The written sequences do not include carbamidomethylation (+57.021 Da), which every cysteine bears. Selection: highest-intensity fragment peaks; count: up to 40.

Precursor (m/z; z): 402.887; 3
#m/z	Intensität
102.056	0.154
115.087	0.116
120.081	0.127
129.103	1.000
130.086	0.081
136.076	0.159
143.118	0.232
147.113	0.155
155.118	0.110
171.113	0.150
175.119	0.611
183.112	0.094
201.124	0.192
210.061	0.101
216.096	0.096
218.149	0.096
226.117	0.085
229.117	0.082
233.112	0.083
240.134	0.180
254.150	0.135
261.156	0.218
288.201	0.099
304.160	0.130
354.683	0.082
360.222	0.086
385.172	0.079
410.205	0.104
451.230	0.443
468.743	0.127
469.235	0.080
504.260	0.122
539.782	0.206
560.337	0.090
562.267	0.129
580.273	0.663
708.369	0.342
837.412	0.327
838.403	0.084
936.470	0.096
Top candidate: KAAVEKEFER, probability 99%
Theoretical neutral mass: 1205.6404 Da; Intensity explained: 61%; Bonds covered: 9 of 9; From protein: tRNA uridine 5-carboxymethylaminomethyl modification enzyme MnmG (mnmG, Q181S8); Species: Clostridioides difficile; Stretches of unproven order: none
Interpreted peaks: immonium E 102.06, immonium F 120.08, AV-28 internal 143.12, AV internal 171.11, y1 175.12, b2-17 183.11, VE-28 internal 201.12, y3^2 226.12, VE internal 229.12, b3-17 254.15, y2 304.16, y5^2 354.68, y6-18^2 410.21, y3 451.23, y7^2 468.74, y8^2 504.26, y9^2 539.78, y4-18 562.27, y4 580.27, y5 708.37, y6 837.41, y7 936.47

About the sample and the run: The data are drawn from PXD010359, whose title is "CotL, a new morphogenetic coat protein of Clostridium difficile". The sample was taken from Clostridioides difficile 630. Sample conditions: strain: 630; material: spores; extract: total spore proteins, urea 8 M. The peptides result from digestion with trypsin. Instrument: Q Exactive HF, HCD.